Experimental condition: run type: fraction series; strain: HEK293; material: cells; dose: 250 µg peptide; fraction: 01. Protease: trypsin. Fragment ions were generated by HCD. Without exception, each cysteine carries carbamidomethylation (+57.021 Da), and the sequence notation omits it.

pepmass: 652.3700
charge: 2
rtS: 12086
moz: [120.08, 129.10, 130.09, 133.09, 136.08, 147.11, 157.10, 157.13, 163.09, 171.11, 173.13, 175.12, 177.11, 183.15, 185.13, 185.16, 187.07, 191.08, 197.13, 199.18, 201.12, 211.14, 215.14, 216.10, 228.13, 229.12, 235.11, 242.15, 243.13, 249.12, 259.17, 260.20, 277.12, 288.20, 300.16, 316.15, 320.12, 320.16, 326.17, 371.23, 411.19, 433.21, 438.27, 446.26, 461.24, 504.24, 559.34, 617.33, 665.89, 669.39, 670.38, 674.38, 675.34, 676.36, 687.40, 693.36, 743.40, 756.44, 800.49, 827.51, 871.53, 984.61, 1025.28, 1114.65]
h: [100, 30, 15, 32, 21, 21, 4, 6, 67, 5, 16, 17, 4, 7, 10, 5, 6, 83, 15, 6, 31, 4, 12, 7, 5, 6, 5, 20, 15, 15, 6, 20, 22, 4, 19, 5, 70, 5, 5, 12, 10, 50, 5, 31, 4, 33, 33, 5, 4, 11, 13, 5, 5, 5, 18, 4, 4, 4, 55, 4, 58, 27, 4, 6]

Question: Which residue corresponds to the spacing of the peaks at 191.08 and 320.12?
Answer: That is a gap of 129.04, so it matches glutamate (E) (residue mass 129.04).

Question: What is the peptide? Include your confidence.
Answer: [Carbamyl]-FELALQLGELK
Confidence: strong, 90%

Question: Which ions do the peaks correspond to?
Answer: imm. F (120.08) | y1-H2O+ (129.10) | y1-NH3+ (130.09) | y1+ (147.11) | int LA-CO (157.13) | a1+ (163.09) | int LG (171.11) | int LA (185.13) | int GE (187.07) | b1+ (191.08) | int EL-CO (215.14) | int LQ (242.15) | int EL (243.13) | y2+ (260.20) | int LGE (300.16) | b2+ (320.12) | y3-H2O+ (371.23) | b3+ (433.21) | y4+ (446.26) | b4+ (504.24) | y5+ (559.34) | b5+ (617.33) | y6-H2O+ (669.39) | y6-NH3+ (670.38) | y6+ (687.40) | y7+ (800.49) | y8+ (871.53) | y9+ (984.61)

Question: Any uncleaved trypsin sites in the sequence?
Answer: No site was missed.

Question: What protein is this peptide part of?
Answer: Coatomer subunit beta' (COPB2, P35606), residues 645 to 655.